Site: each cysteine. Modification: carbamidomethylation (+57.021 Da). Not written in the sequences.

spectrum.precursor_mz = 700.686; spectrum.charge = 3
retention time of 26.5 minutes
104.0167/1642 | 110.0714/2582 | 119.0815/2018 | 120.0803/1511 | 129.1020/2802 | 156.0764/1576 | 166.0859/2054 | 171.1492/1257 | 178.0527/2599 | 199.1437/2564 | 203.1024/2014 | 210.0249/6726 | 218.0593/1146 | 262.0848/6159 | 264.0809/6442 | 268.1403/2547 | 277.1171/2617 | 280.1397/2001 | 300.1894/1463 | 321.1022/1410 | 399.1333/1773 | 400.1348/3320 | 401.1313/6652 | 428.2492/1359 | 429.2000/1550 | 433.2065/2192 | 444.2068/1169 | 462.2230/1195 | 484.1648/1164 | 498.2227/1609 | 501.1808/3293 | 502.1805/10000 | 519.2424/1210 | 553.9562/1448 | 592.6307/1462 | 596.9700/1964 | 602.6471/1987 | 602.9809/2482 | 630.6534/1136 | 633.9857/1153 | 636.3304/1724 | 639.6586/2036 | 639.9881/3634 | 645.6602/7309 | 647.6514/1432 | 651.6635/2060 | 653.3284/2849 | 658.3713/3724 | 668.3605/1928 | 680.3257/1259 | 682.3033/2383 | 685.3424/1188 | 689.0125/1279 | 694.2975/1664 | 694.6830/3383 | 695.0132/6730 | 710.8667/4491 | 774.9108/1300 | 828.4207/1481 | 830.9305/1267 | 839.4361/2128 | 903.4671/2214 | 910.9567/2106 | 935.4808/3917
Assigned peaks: 110.07 is Imm-H; 120.08 is Imm-F; 166.09 is y1; 277.12 is y2-H2O; 280.14 is b3; 653.33 is y16³⁺; 680.33 is y5; 694.68 is p-H2O³⁺; 695.01 is p-NH3³⁺; 710.87 is b13²⁺; 774.91 is b14²⁺; 830.93 is b15-NH3²⁺; 839.44 is b15²⁺; 903.47 is b16²⁺; 910.96 is y15²⁺
Matches:
* AAHSTPVRREVTDKEQEF [fairly high]
Modifications: none | Chemical formula: C89H142N28O31 | Bonds covered: 7 of 17 | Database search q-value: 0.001 | Source protein: Band 4.1-like protein 3 (EPB41L3, Q9Y2J2) | Species: Homo sapiens | Neutral mass: 2099.036 Da | Termini: one end was not made by the enzyme

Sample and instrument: Biological source: Homo sapiens. Sample conditions: material: prefrontal cortex, sarkosyl-insoluble filament extract; clinical group: FTLD-TDP type C; extract: sarkosyl-insoluble, chymotrypsin digest; fraction: 1. Proteolysis: chymotrypsin. Fragmentation was carried out by HCD, with Q Exactive Plus as the instrument.